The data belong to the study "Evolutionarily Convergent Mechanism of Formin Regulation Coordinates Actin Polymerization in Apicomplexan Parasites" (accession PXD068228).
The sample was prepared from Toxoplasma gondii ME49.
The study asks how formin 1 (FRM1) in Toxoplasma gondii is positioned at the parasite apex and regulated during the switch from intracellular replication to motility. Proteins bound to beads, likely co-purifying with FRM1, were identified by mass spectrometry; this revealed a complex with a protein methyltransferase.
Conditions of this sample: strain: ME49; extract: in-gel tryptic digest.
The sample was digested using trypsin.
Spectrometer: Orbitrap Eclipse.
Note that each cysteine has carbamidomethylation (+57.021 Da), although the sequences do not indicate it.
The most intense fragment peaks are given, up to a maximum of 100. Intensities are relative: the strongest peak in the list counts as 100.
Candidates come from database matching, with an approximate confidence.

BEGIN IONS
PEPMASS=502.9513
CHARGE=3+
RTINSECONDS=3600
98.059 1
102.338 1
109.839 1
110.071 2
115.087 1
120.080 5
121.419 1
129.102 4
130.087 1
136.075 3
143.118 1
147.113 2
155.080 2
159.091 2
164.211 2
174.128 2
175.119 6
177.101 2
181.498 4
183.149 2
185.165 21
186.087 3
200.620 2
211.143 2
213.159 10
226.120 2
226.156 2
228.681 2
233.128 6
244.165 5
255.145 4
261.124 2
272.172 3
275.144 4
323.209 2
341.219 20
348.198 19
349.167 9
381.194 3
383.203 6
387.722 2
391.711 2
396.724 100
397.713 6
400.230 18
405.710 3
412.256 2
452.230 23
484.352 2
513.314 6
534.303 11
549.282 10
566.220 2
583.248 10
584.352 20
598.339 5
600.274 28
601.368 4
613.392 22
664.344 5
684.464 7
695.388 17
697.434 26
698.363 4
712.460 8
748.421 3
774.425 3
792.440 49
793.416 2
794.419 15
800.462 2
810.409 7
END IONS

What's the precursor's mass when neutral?
Subtract 1.00728 from the m/z and multiply the result by 3: 1505.832 Da.

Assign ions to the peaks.
175.119	y1
200.620	y4^2
226.120	b2-17
349.167	b7^2
383.203	y4-17
400.230	y4
405.710	b8^2
513.314	y5
583.248	b6-17
584.352	y6
600.274	b6
697.434	y7
810.409	b8

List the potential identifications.
NKDAGNPLLALPGAR - secure

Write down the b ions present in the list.
b6, b7 and b8.

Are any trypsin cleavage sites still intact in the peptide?
Yes; the enzyme missed 1, after K2.